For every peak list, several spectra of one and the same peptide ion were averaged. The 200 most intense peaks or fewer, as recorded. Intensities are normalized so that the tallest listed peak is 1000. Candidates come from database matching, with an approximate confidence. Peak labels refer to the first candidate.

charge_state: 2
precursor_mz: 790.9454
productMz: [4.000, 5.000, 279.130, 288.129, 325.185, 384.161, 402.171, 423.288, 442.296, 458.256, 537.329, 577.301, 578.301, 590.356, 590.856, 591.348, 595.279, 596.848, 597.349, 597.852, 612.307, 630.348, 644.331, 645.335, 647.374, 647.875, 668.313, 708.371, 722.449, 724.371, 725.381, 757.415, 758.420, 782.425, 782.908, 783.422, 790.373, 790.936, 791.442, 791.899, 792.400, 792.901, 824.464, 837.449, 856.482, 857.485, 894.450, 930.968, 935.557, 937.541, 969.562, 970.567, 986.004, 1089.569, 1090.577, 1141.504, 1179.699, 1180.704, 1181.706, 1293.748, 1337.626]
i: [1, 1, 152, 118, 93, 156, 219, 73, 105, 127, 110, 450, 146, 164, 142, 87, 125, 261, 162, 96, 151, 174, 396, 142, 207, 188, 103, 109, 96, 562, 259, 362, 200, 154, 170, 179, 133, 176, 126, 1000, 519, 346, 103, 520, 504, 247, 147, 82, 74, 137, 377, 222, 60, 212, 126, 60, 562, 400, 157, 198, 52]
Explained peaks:
mz,ion
458.256,y4
644.331,y5
757.415,y6
856.482,y7
969.562,y8
1179.699,y10
590.356,y10^2
1293.748,y11
647.374,y11^2
288.129,b2
402.171,b3
612.307,b5
824.464,b7
937.541,b8
384.161,b3-18
595.279,b5-17
708.371,b6-17
782.425,p-17^2
790.936,p^2
325.185,int. NPI
423.288,int. PIIV
722.449,int. PIIVLW
590.856,y10^2 iso1
591.348,y10^2 iso2
645.335,y5 iso1
647.875,y11^2 iso1
758.420,y6 iso1
791.442,p^2 iso1
857.485,y7 iso1
970.567,y8 iso1
1180.704,y10 iso1
1181.706,y10 iso2
Peptide candidates:
#1 WTNPIIVLWVDPK (prob. 99%)
Bonds covered: 7 of 12
Order not fixed by the main ion series: W1-T2, P4-I5, V10-K13

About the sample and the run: The biological material was derived from Zea mays. The fragmentation method was CID.